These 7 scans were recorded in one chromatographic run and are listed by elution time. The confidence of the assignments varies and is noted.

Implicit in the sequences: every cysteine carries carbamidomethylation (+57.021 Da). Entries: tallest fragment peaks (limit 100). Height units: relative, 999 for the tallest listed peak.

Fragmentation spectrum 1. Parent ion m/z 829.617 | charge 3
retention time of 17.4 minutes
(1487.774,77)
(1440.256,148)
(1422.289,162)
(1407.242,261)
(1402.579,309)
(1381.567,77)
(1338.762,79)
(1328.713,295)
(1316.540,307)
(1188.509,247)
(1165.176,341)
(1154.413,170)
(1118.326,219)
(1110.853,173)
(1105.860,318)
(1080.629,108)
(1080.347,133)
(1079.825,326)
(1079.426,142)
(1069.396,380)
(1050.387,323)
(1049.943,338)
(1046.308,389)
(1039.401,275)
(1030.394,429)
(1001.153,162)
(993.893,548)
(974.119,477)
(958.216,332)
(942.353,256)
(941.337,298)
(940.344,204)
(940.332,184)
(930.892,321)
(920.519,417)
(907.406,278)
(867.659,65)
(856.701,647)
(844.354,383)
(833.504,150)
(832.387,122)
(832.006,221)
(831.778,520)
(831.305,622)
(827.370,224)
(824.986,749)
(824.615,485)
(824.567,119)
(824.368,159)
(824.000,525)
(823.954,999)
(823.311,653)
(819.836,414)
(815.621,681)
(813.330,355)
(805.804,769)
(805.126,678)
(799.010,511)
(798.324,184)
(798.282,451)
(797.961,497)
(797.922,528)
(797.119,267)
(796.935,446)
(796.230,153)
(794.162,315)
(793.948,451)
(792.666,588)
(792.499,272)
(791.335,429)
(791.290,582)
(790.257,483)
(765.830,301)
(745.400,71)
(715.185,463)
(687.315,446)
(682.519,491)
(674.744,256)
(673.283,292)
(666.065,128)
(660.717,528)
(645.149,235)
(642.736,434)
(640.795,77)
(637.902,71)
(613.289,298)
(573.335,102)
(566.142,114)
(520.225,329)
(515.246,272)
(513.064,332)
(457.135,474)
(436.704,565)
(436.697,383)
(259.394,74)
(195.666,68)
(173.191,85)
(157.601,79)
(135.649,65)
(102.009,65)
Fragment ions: no assignments
Sequence: unidentified

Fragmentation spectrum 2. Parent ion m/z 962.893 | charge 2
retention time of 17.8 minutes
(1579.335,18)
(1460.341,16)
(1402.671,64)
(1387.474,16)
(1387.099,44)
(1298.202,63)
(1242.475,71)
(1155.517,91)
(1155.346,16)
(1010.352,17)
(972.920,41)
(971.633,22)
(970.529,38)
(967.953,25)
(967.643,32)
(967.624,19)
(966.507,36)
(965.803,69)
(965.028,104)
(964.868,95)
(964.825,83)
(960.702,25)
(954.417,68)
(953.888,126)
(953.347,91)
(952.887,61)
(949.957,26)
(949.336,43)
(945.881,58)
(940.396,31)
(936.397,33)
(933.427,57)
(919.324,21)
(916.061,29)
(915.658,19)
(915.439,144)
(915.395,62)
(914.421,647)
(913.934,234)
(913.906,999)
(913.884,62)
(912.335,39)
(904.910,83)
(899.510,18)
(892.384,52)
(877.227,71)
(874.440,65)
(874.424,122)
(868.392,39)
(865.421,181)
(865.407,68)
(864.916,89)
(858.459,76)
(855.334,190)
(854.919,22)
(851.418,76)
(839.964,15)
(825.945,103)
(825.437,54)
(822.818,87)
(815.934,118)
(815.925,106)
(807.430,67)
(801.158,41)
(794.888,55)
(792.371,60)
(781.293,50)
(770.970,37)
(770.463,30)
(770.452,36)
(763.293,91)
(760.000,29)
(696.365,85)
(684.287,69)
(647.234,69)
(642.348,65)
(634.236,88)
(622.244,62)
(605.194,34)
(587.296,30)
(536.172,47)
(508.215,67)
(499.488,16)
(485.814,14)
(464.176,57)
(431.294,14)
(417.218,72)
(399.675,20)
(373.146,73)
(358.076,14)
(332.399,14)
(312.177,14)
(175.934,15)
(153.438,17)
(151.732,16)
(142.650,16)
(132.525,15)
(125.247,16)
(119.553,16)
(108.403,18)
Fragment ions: no assignments
Sequence: no peptide assigned

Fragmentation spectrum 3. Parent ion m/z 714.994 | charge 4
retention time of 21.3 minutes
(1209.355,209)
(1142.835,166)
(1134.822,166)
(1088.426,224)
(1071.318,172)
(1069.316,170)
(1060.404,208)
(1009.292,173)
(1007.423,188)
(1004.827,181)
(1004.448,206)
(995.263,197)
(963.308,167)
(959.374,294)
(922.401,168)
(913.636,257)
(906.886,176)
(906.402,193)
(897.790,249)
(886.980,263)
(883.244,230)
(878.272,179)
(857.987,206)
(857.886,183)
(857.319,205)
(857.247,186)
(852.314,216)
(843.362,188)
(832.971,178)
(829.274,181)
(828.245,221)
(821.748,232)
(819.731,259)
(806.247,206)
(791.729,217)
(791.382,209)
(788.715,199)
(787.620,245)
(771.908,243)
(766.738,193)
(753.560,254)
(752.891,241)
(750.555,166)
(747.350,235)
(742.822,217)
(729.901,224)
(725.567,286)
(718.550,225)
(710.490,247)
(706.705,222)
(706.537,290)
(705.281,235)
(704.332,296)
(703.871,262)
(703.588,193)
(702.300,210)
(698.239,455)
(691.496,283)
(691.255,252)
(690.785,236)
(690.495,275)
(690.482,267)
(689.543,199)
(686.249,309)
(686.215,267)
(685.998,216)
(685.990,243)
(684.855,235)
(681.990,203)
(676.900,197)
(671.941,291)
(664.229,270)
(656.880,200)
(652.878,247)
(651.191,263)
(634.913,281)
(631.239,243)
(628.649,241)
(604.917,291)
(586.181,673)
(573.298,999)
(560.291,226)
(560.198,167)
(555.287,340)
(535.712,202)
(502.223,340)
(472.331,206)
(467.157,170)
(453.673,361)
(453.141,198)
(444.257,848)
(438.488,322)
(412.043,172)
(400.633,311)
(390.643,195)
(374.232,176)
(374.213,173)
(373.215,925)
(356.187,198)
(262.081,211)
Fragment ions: no assignments
Sequence: no reliable match

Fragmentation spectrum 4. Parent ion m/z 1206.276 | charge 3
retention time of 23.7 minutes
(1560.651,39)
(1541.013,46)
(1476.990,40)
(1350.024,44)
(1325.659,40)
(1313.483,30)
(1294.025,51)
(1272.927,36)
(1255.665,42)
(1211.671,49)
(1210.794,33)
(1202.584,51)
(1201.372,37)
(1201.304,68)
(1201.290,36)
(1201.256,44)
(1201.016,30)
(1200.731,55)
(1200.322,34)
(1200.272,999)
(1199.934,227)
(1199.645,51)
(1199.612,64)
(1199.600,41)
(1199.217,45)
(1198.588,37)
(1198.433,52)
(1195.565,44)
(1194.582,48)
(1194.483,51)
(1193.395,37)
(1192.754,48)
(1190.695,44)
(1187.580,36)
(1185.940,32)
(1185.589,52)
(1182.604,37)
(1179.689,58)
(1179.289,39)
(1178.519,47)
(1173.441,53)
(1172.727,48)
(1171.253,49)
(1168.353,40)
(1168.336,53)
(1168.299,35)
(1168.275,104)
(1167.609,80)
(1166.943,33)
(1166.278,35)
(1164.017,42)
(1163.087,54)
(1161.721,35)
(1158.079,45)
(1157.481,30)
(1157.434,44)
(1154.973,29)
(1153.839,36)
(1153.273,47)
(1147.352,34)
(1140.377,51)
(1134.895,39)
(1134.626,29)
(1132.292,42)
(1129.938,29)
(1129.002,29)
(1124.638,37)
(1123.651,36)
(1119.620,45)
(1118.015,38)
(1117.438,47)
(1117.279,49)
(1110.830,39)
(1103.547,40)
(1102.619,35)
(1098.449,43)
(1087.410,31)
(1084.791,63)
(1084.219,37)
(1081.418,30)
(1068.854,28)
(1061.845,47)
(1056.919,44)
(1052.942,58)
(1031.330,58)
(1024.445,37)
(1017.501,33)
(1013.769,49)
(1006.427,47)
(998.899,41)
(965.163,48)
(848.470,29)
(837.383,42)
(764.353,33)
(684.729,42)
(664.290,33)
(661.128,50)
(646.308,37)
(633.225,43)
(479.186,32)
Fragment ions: no assignments
Sequence: no confident match

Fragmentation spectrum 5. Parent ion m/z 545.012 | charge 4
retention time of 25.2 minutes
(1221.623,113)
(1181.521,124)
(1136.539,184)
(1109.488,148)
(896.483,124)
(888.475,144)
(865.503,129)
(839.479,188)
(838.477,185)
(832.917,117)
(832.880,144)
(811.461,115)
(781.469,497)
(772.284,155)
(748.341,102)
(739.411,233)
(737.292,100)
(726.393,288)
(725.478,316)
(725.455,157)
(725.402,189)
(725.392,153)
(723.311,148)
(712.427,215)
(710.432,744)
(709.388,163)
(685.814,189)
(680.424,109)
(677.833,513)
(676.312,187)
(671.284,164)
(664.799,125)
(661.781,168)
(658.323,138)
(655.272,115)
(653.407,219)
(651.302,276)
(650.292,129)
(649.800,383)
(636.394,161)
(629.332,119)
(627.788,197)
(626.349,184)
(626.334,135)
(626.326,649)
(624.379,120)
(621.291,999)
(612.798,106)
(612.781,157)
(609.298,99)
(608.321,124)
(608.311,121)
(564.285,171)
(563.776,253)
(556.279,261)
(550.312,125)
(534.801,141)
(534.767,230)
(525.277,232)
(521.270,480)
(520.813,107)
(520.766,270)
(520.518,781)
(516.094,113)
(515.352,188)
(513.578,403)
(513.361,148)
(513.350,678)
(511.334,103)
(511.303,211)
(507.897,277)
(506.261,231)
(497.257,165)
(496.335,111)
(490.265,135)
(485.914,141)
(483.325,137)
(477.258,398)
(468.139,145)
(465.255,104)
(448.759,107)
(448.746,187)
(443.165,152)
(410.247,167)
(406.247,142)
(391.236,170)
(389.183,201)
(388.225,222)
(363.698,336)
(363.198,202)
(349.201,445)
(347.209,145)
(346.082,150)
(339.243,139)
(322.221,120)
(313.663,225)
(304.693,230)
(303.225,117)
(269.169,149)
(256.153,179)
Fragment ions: no assignments
Sequence: none found

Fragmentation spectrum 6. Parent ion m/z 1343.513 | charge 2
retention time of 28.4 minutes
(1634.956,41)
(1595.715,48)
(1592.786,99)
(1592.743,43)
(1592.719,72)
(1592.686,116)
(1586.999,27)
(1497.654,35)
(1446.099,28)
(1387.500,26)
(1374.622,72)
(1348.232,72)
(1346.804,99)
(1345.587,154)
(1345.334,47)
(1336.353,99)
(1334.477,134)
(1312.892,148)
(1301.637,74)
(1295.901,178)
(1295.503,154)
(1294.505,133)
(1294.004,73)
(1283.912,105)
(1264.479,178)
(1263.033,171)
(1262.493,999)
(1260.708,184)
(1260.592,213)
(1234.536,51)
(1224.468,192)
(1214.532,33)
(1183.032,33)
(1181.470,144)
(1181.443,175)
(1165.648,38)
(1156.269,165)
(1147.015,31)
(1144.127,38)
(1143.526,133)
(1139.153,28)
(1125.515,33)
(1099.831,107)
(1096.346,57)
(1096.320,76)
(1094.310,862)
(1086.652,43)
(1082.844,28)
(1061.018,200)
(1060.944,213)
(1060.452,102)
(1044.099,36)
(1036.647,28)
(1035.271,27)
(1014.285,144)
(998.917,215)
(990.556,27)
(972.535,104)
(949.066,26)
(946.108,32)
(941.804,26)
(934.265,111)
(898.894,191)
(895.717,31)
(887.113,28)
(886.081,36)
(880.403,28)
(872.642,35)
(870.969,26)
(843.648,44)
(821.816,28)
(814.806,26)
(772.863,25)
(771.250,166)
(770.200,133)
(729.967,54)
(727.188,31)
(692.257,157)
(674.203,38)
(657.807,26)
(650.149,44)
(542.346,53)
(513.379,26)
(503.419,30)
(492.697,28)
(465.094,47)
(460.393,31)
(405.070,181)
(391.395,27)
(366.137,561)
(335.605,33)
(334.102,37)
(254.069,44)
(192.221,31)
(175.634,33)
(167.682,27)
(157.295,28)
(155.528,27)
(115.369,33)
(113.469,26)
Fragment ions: no assignments
Sequence: no peptide assigned

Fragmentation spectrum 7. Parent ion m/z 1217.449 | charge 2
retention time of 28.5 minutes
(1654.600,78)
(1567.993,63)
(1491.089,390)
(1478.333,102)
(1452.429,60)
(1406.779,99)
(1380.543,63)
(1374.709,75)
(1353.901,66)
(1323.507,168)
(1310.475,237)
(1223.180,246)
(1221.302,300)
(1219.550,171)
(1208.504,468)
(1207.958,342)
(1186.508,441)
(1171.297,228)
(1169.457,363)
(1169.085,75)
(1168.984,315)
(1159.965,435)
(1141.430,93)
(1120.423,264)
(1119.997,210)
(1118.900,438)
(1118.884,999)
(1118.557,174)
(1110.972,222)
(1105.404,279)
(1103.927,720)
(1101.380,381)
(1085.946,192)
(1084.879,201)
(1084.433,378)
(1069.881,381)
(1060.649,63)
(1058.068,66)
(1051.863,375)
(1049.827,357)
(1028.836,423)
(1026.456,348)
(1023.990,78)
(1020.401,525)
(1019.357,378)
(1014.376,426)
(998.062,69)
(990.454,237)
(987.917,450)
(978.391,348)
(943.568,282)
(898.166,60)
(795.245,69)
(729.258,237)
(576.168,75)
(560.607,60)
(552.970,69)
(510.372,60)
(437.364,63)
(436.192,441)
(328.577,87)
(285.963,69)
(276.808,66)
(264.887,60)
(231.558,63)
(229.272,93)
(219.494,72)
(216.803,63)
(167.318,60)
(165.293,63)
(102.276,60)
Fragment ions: no assignments
Sequence: none found

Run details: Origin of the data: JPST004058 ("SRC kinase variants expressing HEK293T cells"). Sample species: Homo sapiens. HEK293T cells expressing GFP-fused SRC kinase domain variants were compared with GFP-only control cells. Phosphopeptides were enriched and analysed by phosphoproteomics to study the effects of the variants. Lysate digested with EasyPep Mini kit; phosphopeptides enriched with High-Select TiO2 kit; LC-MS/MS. Recorded for this sample: strain: HEK293T; material: cell lysate; extract: TiO2 phosphopeptide enrichment; genotype: GFP only (control). Peptides were generated by digestion with trypsin.